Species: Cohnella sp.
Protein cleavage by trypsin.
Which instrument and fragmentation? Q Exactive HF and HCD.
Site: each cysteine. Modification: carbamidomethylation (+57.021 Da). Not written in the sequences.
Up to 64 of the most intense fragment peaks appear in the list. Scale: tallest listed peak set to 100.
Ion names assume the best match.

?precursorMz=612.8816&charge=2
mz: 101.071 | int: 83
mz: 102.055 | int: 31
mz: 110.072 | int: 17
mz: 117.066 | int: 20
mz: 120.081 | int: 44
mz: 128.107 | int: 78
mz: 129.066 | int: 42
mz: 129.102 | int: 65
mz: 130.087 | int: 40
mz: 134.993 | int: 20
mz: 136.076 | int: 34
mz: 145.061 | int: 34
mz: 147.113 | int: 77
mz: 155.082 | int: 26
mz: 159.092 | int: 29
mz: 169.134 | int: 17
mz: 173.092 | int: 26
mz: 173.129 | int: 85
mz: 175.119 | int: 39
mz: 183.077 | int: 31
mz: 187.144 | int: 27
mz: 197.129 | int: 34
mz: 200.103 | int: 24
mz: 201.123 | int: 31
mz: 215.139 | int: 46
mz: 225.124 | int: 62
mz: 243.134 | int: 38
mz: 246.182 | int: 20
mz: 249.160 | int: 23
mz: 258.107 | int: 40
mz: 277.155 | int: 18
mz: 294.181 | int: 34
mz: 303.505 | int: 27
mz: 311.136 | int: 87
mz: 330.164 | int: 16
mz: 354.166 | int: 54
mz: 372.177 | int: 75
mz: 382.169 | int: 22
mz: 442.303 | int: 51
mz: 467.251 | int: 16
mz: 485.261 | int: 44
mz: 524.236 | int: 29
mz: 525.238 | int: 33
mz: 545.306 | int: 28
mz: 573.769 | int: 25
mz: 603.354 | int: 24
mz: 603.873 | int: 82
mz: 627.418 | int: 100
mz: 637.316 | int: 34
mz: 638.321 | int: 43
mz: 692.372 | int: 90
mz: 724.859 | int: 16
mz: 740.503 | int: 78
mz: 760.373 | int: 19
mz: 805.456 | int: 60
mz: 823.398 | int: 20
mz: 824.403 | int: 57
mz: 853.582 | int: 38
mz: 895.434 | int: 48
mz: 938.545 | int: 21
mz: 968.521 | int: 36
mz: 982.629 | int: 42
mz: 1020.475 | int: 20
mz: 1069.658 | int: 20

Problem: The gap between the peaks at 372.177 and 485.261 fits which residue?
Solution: It works out to 113.084, which fits leucine or isoleucine (L/I) (residue mass 113.084).

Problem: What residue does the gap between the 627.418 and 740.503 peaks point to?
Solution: For a gap of 113.085, the match is leucine or isoleucine (L/I), with residue mass 113.084.

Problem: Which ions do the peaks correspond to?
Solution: 147.113 = y1 +K; 246.182 = y2 +V; 442.303 = y4 +PV; 627.418 = y6 +GK; 740.503 = y7 +L; 853.582 = y8 +L; 982.629 = y9 +E; 1069.658 = y10 +S; 243.134 = b2 +(+42.01)-LS; 372.177 = b3 +E; 485.261 = b4 +L; 129.102 = y1-H2O; 130.087 = y1-NH3; 225.124 = b2-H2O; 354.166 = b3-H2O; 467.251 = b4-H2O; 128.107 = a1; 215.139 = a2; 603.873 = precursor-H2O++; 330.164 = SEL internal; 102.055 = immonium E

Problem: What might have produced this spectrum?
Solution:
1. (+42.01)-LSELLGKPVVK, 90%

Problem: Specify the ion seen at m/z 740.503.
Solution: m/z 740.503 is y7: the last 7 residues (LGKPVVK), charge 1+.